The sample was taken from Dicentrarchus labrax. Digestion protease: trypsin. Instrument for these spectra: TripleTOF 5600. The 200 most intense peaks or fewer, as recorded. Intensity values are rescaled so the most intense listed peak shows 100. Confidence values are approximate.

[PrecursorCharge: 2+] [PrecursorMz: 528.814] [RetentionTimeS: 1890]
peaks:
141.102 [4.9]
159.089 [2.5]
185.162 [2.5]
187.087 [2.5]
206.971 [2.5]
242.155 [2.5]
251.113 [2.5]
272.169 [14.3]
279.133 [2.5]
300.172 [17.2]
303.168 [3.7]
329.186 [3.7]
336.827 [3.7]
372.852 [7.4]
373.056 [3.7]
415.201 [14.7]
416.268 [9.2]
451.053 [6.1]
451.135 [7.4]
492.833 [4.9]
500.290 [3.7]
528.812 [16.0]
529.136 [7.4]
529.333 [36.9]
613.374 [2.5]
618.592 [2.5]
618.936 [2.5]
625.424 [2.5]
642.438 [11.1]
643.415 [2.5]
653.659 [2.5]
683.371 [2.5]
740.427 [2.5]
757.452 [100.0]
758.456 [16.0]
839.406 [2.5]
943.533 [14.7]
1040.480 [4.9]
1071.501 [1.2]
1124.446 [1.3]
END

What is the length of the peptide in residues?
8 residues long.

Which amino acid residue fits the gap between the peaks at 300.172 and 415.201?
Delta = 115.029; match: aspartate (D) (residue mass 115.027).

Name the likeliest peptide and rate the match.
LWDLLLQR [probable]

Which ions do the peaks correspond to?
y6 757.452
b2 300.172
y6 M+1 758.456
b3 415.201
y7 943.533
y5 642.438
y3 416.268
immonium W 159.089
y6-NH3 740.427

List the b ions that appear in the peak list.
b2 and b3.